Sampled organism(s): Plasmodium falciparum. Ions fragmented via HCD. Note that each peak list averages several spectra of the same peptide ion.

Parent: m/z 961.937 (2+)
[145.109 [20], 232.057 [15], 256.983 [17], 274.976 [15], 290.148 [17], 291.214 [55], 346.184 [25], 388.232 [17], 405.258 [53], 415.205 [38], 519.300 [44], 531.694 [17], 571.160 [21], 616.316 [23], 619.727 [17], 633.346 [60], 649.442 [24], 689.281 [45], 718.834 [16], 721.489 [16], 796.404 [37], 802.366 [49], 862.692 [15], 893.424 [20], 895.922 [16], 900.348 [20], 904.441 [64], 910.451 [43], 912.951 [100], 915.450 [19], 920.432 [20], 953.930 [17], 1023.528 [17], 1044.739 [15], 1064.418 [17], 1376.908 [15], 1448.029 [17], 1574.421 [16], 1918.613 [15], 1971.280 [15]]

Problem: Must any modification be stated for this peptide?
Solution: Yes. To report: an iTRAQ 4-plex tag on the N-terminus, phosphorylation on S3, carbamidomethylation on C4 and an iTRAQ 4-plex tag on K13.

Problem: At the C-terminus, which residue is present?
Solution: Lysine, i.e. K.

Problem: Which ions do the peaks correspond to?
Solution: 145.109 (intact tag) | 291.214 (y(1)) | 346.184 (b(2)) | 388.232 (y(2)-NH3) | 405.258 (y(2)) | 415.205 (b(3)-H3PO4) | 519.300 (y(3)) | 616.316 (y(4)-NH3) | 633.346 (y(4)) | 689.281 (b(5)-H3PO4) | 796.404 (y(5)) | 802.366 (b(6)-H3PO4) | 893.424 (y(6)-NH3) | 900.348 (b(6)) | 910.451 (y(6)) | 912.951 (p-H3PO4++) | 915.450 (b(7)-H3PO4) | 1023.528 (y(7))

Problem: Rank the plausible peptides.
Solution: (itraq4)-SNS(ph)C(cam)NLINYNNNK(itraq4) (very strong)